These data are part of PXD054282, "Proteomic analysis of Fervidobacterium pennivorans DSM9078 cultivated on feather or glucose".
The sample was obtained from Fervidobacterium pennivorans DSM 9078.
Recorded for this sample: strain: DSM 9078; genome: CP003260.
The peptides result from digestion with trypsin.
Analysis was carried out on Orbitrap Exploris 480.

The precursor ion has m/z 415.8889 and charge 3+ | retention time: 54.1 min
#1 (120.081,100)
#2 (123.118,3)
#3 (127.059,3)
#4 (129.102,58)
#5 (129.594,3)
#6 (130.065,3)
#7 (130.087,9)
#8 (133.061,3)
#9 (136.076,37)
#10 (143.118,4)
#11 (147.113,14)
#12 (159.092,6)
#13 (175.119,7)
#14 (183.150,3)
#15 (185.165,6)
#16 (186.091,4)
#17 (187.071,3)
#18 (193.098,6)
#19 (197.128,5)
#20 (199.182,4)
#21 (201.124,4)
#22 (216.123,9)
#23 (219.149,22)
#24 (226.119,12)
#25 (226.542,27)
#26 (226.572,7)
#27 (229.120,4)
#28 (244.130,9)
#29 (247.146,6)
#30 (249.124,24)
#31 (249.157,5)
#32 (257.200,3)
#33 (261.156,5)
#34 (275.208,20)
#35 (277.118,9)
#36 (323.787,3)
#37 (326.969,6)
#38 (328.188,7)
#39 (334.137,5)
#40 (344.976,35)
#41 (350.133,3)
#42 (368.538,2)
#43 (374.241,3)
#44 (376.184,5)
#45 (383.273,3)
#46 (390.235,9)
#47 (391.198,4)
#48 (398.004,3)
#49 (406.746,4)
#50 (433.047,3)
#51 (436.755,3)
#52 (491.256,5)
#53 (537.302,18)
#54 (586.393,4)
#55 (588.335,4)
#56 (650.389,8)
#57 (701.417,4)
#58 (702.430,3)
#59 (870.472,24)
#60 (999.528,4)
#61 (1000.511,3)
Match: VFEGYIFDKK, probability 0.99
PTMs: none
Mass error: +0.6 ppm
Intensity explained: 65%
Backbone bonds with an ion: 7 of 9
Protein match: Uncharacterized protein (Ferpe_0254, H9UA57)
Residues: 64-73
Taxon: Fervidobacterium pennivorans
Fragment matches: 147.113 = y1+ | 275.208 = y2+ | 390.235 = y3+ | 537.302 = y4+ | 650.389 = y5+ | 870.472 = y7+ | 999.528 = y8+ | 247.146 = b2+ | 376.184 = b3+ | 129.102 = y1-H2O+ | 130.087 = y1-NH3+ | 257.200 = y2-H2O+ | 129.594 = y2-NH3++ | 491.256 = y8-H2O++ | 219.149 = a2+ | 187.071 = internal EG | 244.130 = internal DK | 249.124 = internal FE-CO | 277.118 = internal FE | 334.137 = internal FEG | 350.133 = internal EGY | 391.198 = internal FDK | 120.081 = imm F | 136.076 = imm Y